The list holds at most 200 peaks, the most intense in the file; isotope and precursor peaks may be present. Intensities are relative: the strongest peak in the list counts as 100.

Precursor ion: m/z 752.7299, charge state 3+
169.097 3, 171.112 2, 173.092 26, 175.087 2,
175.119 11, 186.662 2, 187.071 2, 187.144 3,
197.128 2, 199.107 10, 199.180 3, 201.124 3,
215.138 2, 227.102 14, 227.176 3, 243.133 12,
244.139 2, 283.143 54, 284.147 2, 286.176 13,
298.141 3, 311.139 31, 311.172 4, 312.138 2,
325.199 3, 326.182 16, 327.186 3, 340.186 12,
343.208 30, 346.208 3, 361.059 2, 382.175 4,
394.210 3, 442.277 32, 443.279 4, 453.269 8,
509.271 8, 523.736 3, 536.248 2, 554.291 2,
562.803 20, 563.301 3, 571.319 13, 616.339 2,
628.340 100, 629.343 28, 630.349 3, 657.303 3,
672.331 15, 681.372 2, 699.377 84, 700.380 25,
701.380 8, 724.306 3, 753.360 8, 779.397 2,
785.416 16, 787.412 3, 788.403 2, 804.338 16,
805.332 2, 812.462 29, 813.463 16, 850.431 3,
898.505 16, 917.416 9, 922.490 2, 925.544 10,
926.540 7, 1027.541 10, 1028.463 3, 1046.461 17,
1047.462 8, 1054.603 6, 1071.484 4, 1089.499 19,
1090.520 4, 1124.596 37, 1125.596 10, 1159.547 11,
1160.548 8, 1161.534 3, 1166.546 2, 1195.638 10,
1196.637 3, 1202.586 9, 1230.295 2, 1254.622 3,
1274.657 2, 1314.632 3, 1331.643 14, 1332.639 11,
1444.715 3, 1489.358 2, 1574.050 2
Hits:
1. TALPTSGSSTGELELLAGEVPAR [very strong, 99%]
Chemical formula: C96H162N26O36
Explained intensity: 43%
Bonds covered: 11 of 22
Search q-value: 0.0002
Protein match: Epsin-1 (Epn1, Q80VP1)
Protein's organism: Mus musculus
Neutral mass: 2255.168 Da
Peak identities: 169.097 = internal-PA, 171.112 = internal-PT-28, 173.092 = b2, 175.119 = y1, 187.071 = internal-GE, 197.128 = internal-VP, 199.107 = internal-PT, 199.180 = internal-LL-28, 215.138 = internal-EL-28, 227.176 = internal-LL, 243.133 = internal-EL, 244.139 = internal-EL+i, 286.176 = b3, 325.199 = y3-18, 326.182 = y3-17, 327.186 = y3-17+i, 343.208 = y3, 442.277 = y4, 443.279 = y4+i, 554.291 = y5-17, 571.319 = y5, 681.372 = y7-18, 699.377 = y7, 700.380 = y7+i, 701.380 = y7+2i, 812.462 = y8, 813.463 = y8+i, 925.544 = y9, 926.540 = y9+i, 1071.484 = b12-18, 1089.499 = b12, 1202.586 = b13, 1331.643 = b14, 1332.639 = b14+i, 1444.715 = b15

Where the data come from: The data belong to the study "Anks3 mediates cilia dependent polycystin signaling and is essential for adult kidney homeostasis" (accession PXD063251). The sample originates from Mus musculus. The sample: strain: Pkd1 flox/flox; Pax8rtTA; TetOCre; material: primary kidney cell culture; extract: anti-Anks3 immunoprecipitate, 75 kDa gel band. The digestion used trypsin. Acquired on Q Exactive Plus.